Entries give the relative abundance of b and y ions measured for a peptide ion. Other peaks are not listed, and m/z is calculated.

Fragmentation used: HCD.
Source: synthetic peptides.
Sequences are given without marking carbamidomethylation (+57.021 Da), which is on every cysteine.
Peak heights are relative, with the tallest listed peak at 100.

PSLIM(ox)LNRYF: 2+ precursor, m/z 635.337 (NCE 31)
166.0863 4 y1
185.0921 72 b2
298.1761 79 b3
329.1496 10 y2
411.2602 22 b4
471.2655 42 b8++
485.2507 12 y3
486.7522 16 y7++
543.2943 6 y8++
552.7972 12 b9++
558.2956 11 b5
599.2936 41 y4
712.3777 53 y5
859.4131 100 y6
972.4971 58 y7
1085.5812 41 y8
1104.5870 6 b9
1172.6133 56 y9

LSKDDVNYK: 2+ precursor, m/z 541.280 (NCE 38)
147.1128 42 y1
201.1234 11 b2
310.1761 51 y2
329.2183 2 b3
377.1743 2 y6++
424.2191 46 y3
441.2218 20 y7++
444.2453 6 b4
484.7378 22 y8++
523.2875 33 y4
559.2722 6 b5
638.3144 28 y5
658.3406 5 b6
753.3414 100 y6
772.3835 4 b7
881.4363 21 y7
968.4683 27 y8

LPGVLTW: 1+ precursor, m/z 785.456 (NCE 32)
205.0972 9 y1
211.1441 10 b2
268.1656 35 b3
306.1448 16 y2
367.2340 100 b4
480.3181 24 b5
581.3657 11 b6
672.3715 27 y6